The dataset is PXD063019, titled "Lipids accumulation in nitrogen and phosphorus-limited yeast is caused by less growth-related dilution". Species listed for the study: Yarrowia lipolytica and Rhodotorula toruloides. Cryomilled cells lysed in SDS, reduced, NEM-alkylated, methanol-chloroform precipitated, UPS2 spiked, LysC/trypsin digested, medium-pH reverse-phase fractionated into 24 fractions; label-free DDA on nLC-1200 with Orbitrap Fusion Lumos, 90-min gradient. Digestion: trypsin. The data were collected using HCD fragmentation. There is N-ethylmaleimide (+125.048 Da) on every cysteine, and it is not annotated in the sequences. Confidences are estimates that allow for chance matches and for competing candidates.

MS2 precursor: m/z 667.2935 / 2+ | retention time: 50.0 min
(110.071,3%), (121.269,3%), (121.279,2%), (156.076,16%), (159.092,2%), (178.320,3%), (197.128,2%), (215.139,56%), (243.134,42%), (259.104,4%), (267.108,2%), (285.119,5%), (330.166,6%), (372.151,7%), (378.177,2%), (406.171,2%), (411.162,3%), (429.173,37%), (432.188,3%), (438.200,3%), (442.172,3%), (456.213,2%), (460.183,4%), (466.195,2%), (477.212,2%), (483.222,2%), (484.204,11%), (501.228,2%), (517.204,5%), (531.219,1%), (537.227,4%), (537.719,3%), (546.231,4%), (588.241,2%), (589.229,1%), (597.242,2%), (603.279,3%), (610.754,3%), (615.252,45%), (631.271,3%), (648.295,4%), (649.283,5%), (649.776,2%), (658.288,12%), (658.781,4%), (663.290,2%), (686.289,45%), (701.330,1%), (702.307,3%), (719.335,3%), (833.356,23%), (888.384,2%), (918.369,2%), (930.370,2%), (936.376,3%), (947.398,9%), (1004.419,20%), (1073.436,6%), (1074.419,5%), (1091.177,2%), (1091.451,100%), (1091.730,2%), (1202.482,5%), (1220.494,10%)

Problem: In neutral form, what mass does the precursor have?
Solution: 1332.572 Da, which is the difference m/z − 1.00728 multiplied by 2.

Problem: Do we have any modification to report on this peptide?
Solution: Negative.

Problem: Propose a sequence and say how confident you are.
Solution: LESGNFAWGSEH 99%

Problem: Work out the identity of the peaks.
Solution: 1091.451: y10 | 215.139: a2 | 615.252: y5 | 686.289: y6 | 243.134: b2 | 429.173: y4 | 833.356: y7 | 1004.419: y9 | 156.076: y1 | 658.288: parent-H2O^2 | 484.204: b5-NH3 | 1220.494: y11 | 947.398: y8 | 372.151: y3 | 330.166: b3 | 1073.436: y10-H2O | 285.119: y2 | 1074.419: y10-NH3 | 1202.482: y11-H2O | 460.183: internal WGSE | 259.104: internal SGN | 537.227: y10-H2O^2 | 546.231: y10^2 | 648.295: b6 | 658.781: parent-NH3^2 | 537.719: y10-NH3^2 | 610.754: y11^2 | 702.307: b7-NH3 | 631.271: b6-NH3 | 411.162: y4-H2O | 719.335: b7 | 110.071: imm. H | 501.228: b5 | 406.171: internal SGNF | 267.108: y2-H2O | 597.242: y5-H2O | 888.384: b8-NH3 | 930.370: y8-NH3 | 159.092: imm. W | 483.222: b5-H2O | 701.330: b7-H2O

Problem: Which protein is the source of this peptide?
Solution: 40S ribosomal protein S8 (RHTO0S_10e04632g, A0A061BDN5, Rhodotorula toruloides), residues 60 to 71 (not unique: other genes encoding it, 2).

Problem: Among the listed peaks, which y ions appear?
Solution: y1, y2, y3, y4, y5, y6, y7, y8, y9, y10 and y11.

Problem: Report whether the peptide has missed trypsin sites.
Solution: No missed cleavages.